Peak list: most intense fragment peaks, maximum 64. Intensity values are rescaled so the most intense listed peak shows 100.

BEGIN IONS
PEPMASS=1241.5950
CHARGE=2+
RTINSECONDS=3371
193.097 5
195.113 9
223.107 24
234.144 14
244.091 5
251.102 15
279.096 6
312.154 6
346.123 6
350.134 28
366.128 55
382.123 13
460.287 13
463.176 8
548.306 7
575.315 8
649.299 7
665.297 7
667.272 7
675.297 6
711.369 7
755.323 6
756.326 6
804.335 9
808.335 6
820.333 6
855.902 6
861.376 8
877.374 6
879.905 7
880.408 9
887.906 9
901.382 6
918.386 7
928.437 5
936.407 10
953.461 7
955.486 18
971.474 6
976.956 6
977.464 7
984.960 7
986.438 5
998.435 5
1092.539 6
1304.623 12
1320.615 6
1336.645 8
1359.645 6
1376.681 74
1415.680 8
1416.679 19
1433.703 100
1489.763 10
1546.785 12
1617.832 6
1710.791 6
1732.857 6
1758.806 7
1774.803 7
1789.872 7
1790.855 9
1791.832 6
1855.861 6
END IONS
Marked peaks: y(4)+ at 460.287, y(5)+ +D at 575.315, y(11)+ at 1336.645, y(12)+ +P at 1433.703, y(13)+ +L at 1546.785, y(15)+ +DQ at 1789.872, b(3)+ +YAD at 350.134, b(7)+ at 808.335, y(12)-H2O+ at 1415.680, y(12)-NH3+ at 1416.679, b(6)-H2O+ at 675.297, b(8)-H2O+ at 918.386, TED internal at 346.123
Peptide: YADLTEDQLPSC(cam)ESLK(cam)DTIAR
Match probability: 0.35
Runners-up: YADLTEDQLPSC(cam)E(cam)SLKDTIAR (prob. 0.05)
The fragments leave the site open.

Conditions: Sample organism: Homo sapiens. The study asks how PGAM1 activity is upregulated in tumour cells and shows that PKM2 acts as a histidine kinase that phosphorylates PGAM1 at H11, which requires prior Src-mediated Y119 phosphorylation. Sample conditions: strain: A549; material: cells; extract: PGAM1 immunoprecipitate, in-gel digest. Protease used: trypsin. The spectra come from Q Exactive HF, and fragmentation was by HCD.